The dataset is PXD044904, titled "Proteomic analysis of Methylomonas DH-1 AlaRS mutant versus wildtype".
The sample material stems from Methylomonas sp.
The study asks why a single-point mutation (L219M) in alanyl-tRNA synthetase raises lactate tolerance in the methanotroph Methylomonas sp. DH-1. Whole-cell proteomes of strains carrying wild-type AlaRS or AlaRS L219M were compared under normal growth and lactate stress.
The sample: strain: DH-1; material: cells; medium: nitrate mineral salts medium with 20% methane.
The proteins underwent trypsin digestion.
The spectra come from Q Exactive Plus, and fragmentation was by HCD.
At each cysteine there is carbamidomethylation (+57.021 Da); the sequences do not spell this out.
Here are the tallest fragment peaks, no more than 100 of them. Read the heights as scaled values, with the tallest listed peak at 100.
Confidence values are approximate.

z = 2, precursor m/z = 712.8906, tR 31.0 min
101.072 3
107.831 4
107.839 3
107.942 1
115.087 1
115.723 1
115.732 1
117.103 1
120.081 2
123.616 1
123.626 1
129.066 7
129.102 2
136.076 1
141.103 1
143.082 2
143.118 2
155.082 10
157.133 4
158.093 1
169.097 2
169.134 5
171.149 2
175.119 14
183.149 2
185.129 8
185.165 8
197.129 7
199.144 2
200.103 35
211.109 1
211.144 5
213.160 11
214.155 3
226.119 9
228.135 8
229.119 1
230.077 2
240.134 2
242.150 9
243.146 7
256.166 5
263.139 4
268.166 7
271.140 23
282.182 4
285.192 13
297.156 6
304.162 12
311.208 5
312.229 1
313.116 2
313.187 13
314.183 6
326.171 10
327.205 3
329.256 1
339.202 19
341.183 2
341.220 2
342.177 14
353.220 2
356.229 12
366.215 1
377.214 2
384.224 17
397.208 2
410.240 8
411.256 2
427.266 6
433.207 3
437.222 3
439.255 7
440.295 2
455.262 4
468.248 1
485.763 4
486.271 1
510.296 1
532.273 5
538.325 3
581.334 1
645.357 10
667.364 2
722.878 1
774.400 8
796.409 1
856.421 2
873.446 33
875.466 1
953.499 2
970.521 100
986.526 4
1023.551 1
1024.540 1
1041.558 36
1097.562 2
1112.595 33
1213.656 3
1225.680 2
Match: AGALAAPVEIVEER (99%)
Mods: none
Calculated mass: 1423.7671 Da
Mass error: -0.3 ppm
Explained intensity: 66%
Bonds covered: 11 of 13
Measured neutral mass: 1423.767 Da
Residues whose order the peaks leave open: A1-G2, P7-V8
Peak assignments: a2 (101.072) | internal-AA-CO (115.087) | b2 (129.066) | internal-AP-CO (141.103) | internal-AA (143.082) | internal-AL-CO (157.133) | y1-NH3 (158.093) | internal-AP (169.097) | internal-PV-CO (169.134) | y1 (175.119) | internal-AL (185.129) | internal-PV (197.129) | b3 (200.103) | internal-VE-H2O (211.109) | internal-VE (229.119) | internal-AAP (240.134) | internal-GAL (242.150) | internal-ALA (256.166) | internal-APV (268.166) | a4 (285.192) | y2 (304.162) | b4 (313.187) | internal-PVE (326.171) | internal-ALAA (327.205) | internal-AAPV (339.202) | internal-LAAP (353.220) | a5 (356.229) | b5-H2O (366.215) | b5 (384.224) | internal-APVE (397.208) | a6 (427.266) | y3 (433.207) | internal-PVEI (439.255) | b6 (455.262) | y8++ (485.763) | y4 (532.273) | internal-PVEIV (538.325) | y5 (645.357) | internal-PVEIVE (667.364) | y6 (774.400) | y8-NH3 (953.499) | y8 (970.521) | y9-H2O (1023.551) | y9-NH3 (1024.540) | y9 (1041.558) | y10 (1112.595) | y11 (1225.680)
Another precursor seems to contribute: IVVQLPGVQDTTR, charge 2, m/z 713.40; its peaks: b2 (213.160) | b3 (312.229) | y3 (377.214) | y8 (873.446) | y9 (986.526) | y11 (1213.656)